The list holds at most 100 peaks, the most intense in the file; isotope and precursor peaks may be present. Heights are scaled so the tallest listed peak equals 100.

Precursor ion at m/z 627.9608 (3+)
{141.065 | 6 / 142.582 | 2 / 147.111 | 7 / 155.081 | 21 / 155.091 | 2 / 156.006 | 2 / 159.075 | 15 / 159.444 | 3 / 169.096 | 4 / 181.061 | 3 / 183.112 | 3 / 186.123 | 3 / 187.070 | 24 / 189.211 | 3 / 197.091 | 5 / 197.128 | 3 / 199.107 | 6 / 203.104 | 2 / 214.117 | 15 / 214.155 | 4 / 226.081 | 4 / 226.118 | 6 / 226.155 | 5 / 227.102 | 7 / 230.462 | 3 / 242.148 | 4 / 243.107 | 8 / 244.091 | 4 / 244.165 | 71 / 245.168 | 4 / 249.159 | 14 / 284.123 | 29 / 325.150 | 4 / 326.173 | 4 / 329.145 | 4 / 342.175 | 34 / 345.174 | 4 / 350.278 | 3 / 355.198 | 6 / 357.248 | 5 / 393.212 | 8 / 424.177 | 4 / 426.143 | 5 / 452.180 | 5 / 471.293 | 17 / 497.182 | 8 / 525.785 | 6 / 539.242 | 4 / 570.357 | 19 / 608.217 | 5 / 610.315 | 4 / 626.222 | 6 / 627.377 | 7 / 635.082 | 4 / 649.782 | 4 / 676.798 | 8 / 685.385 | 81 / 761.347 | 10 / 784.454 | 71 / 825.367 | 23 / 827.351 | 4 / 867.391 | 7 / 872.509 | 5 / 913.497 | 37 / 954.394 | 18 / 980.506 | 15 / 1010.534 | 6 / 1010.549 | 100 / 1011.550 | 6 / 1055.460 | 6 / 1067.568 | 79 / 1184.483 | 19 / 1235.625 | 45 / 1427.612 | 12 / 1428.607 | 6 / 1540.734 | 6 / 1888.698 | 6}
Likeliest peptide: VNQIGSVTESLQAC(+305.07)K
Probability correct: 0.40
Alternatives: none found
Measured neutral mass: 1880.861 Da
Peaks accounted for: 342.175 b3, 1184.483 y8, 954.394 y6, 214.117 b2, 1427.612 y11, 147.111 y1, 1428.607 y11 iso1, 626.222 y3, 608.217 y3-H2O, 197.091 b2-NH3, 325.150 b3-NH3, 186.123 a2

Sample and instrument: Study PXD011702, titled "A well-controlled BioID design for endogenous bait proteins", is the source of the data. The material is from Homo sapiens. Conditions of this sample: strain: HCT116; material: cells; treatment: doxorubicin and biotin; dose: doxorubicin 1 µM; biotin 50 µM; time: 24 h; medium: McCoy's 5A with dialyzed FBS; extract: streptavidin enrichment of biotinylated proteins. The proteins were cleaved with trypsin. The instrument used was Q Exactive. Fragments with a clear isotope pattern were recalculated as singly charged ions.